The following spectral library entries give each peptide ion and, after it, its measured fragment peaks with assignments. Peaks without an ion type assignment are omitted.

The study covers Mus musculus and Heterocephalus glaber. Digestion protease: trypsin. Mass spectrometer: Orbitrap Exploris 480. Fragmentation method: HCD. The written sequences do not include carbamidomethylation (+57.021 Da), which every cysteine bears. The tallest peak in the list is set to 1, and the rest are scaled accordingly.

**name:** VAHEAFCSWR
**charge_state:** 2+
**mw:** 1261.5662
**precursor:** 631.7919
mass/charge | rel_int | annotation
110.071 | 0.69 | Imm-H
143.118 | 0.06 | a2
175.119 | 0.09 | y1
181.110 | 0.03 | internal AH-CO
209.104 | 0.12 | internal AH
239.114 | 0.08 | internal HE-CO
249.099 | 0.07 | internal HE-H2O
267.109 | 0.20 | internal HE
290.162 | 0.05 | b3-H2O
308.173 | 0.31 | b3
320.137 | 0.06 | internal AHE-H2O
338.145 | 0.11 | internal AHE
344.173 | 0.05 | y2-NH3
361.198 | 0.04 | y2
437.219 | 0.11 | b4
448.238 | 0.06 | y3
508.254 | 0.06 | b5
537.732 | 0.04 | y8-H2O²⁺
546.739 | 0.79 | y8²⁺
582.253 | 0.23 | y9²⁺
608.255 | 0.11 | y4
755.329 | 0.34 | y5
826.368 | 0.86 | y6
937.392 | 0.07 | y7-H2O
955.411 | 1.00 | y7
1092.467 | 0.14 | y8
Estimated confidence: firm

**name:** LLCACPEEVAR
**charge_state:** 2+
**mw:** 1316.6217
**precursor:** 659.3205
mass/charge | rel_int | annotation
133.043 | 0.26 | Imm-C(cam)
175.120 | 0.09 | y1
199.181 | 0.26 | a2
204.080 | 0.10 | internal CA-CO
227.177 | 0.12 | b2
232.076 | 0.11 | internal CA
246.151 | 0.05 | y2
345.161 | 0.06 | internal LCA
387.206 | 0.13 | b3
392.109 | 0.18 | internal CAC
430.702 | 0.08 | y7²⁺
474.267 | 0.08 | y4
603.306 | 0.08 | y5
700.363 | 1.00 | y6
860.397 | 0.45 | y7
931.437 | 0.52 | y8
1091.460 | 0.59 | y9
1204.564 | 0.16 | y10
Estimated confidence: firm

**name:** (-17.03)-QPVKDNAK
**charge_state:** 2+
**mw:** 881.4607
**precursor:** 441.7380
mass/charge | rel_int | annotation
129.102 | 1.00 | y1-H2O
130.087 | 0.27 | y1-NH3
147.113 | 0.34 | y1
181.098 | 0.22 | a2
197.130 | 0.09 | internal PV
209.092 | 0.37 | b2
218.150 | 0.17 | y2
228.173 | 0.08 | internal VK
288.160 | 0.08 | y5²⁺
332.195 | 0.28 | y3
419.224 | 0.11 | b4-NH3
433.226 | 0.09 | p-NH3²⁺
447.223 | 0.50 | y4
551.287 | 0.34 | b5
558.291 | 0.17 | y5-NH3
575.315 | 0.53 | y5
648.305 | 0.11 | b6-NH3
665.325 | 0.32 | b6
674.383 | 0.21 | y6
708.366 | 0.13 | a7
736.361 | 0.14 | b7
Estimated confidence: firm

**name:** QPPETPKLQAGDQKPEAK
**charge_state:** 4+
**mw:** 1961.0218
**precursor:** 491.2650
mass/charge | rel_int | annotation
129.102 | 0.76 | y1-H2O
130.087 | 0.15 | y1-NH3
147.113 | 0.18 | y1
181.097 | 0.55 | internal TP-H2O
199.107 | 0.30 | internal TP
208.108 | 0.48 | b2-H2O
209.092 | 0.52 | b2-NH3
218.150 | 0.48 | y2
226.155 | 0.23 | internal PK
227.103 | 0.35 | internal PE
242.151 | 0.09 | internal LQ
298.140 | 0.12 | internal PEA
328.152 | 0.15 | internal PET
329.183 | 0.07 | y3-H2O
341.699 | 0.17 | y6-H2O²⁺
342.191 | 0.37 | y6-NH3²⁺
434.205 | 0.10 | b4-H2O
444.245 | 1.00 | y4
470.596 | 0.12 | y13³⁺
472.244 | 0.13 | y9²⁺
486.761 | 0.19 | p-H2O⁴⁺
527.271 | 0.07 | y10-H2O²⁺
527.766 | 0.13 | y10-NH3²⁺
535.257 | 0.18 | b5-H2O
572.337 | 0.11 | y5
579.643 | 0.33 | y16³⁺
622.821 | 0.21 | b12-H2O²⁺
648.356 | 0.07 | y12-NH3²⁺
656.870 | 0.11 | y12²⁺
700.400 | 0.08 | y6
705.396 | 0.27 | y13²⁺
747.402 | 0.09 | y14-NH3²⁺
755.922 | 0.14 | y14²⁺
760.403 | 0.11 | b7-H2O
811.435 | 0.11 | y15-H2O²⁺
820.439 | 0.08 | y15²⁺
872.449 | 0.16 | y8
943.483 | 0.22 | y9
Estimated confidence: firm

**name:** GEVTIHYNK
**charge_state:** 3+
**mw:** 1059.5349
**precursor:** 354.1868
mass/charge | rel_int | annotation
110.071 | 1.00 | Imm-H
129.102 | 0.73 | y1-H2O
136.076 | 0.21 | Imm-Y
159.077 | 0.73 | a2
187.072 | 0.39 | b2
261.156 | 0.25 | y2
281.145 | 0.30 | y4²⁺
388.209 | 0.50 | y6²⁺
424.219 | 0.47 | y3
561.278 | 0.83 | y4
674.363 | 0.29 | y5
775.410 | 0.38 | y6
Estimated confidence: firm